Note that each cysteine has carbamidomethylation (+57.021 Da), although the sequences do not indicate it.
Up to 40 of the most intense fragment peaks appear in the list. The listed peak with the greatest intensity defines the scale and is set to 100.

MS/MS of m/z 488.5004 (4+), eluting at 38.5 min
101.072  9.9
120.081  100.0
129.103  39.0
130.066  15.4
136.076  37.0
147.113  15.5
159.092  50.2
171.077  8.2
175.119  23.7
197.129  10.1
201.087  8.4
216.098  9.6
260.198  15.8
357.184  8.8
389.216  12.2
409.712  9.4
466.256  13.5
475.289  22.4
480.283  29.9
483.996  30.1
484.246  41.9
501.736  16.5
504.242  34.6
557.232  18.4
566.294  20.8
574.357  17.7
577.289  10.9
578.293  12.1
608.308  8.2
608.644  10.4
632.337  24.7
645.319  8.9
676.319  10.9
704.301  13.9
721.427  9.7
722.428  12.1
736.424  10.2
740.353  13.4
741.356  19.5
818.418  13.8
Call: QSSDRFVAELWKDVDR
Estimated probability: 99%
Modifications: none
Formula: C85H131N25O28
Monoisotopic mass: 1949.9595 Da
Intensity explained: 59%
Protein: Myosin-10 (MYH10, P35580)
Stretches of unproven order: S3-V7, A8-E9, V14-D15
Annotated peaks: 120.081: F immonium; 159.092: W immonium; 484.246: precursor-NH3++++; 504.242: y4; 483.996: precursor-H2O++++; 632.337: y5; 175.119: y1; 566.294: y9++; 557.232: b5-NH3; 501.736: b9-H2O++; 704.301: b6-NH3; 818.418: y6; 466.256: y7++; 389.216: y3; 608.644: y15+++ isotope; 101.072: a1; 216.098: b2; 409.712: y6++; 201.087: int AE; 608.308: y15+++

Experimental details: Sample source (organism): Homo sapiens. Recorded for this sample: strain: HUVEC; material: endothelial cell lysate immunoprecipitate; treatment: VEGF; time: 60 min; extract: control IP (mouse IgG); method: nanoLC-MS/MS Q Exactive, label-free DDA. Fragmentation: HCD.